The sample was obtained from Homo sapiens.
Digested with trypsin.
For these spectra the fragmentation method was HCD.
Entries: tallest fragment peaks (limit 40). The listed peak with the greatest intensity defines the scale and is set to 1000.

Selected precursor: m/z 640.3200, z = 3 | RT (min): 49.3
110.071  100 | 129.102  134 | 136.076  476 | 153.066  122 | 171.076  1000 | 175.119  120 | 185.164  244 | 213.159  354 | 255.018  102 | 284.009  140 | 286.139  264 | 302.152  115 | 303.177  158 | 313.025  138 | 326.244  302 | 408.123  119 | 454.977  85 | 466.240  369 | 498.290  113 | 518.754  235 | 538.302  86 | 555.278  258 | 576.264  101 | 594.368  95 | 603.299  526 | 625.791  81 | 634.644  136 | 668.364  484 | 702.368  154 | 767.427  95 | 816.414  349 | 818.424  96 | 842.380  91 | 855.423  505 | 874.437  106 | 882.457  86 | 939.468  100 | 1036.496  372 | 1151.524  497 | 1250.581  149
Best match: [Acetyl]-EVADVLVDGYNVHYGAR
Assignment confidence: 90%
Modifications: acetylation on the N-terminus
Calculated monoisotopic mass: 1917.9221 Da
Taxon: Homo sapiens
Precursor neutral mass: 1917.938 Da
Stretches of unproven order: V2-L6, G9-Y10, G15-A16
Explained peaks: H immonium 110.071, Y immonium 136.076, y1 175.119, int VL-CO 185.164, int VL 213.159, int VAD 286.139, y5++ 302.152, y3 303.177, y4 466.240, y9++ 518.754, y10++ 576.264, y5 603.299, precursor-NH3+++ 634.644, y6 702.368, y7 816.414, y16++ 874.437, y9 1036.496, y10 1151.524, y11 1250.581